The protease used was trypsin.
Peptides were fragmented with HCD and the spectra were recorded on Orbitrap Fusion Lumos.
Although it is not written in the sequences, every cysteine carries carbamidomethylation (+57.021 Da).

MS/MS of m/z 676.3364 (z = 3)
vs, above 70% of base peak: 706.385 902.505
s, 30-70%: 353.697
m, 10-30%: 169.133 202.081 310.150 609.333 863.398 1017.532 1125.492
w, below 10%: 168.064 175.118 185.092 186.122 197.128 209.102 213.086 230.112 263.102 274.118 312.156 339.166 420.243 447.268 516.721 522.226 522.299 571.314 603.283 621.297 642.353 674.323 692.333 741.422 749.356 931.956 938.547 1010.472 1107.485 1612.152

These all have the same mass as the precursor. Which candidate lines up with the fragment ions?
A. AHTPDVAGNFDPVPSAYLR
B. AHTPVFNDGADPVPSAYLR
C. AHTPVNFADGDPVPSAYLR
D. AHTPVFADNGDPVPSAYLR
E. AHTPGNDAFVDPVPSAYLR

Best fit: A
Count of matched b and y ions: 16 for A, 11 for B, 11 for C, 11 for D and 11 for E.

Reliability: 99%
Peak assignments: y1 at 175.118 | y4 at 522.299 | y5 at 609.333 | y6 at 706.385 | y6++ at 353.697 | y8 at 902.505 | y9 at 1017.532 | b2 at 209.102 | b3 at 310.150 | b5 at 522.226 | b6 at 621.297 | b7 at 692.333 | b8 at 749.356 | b9 at 863.398 | b10 at 1010.472 | b11 at 1125.492 | b6-H2O at 603.283 | b7-H2O at 674.323 | b11-H2O at 1107.485 | PV-CO internal at 169.133 | PS internal at 185.092 | PV internal at 197.128 | PD internal at 213.086 | FD internal at 263.102 | PDV internal at 312.156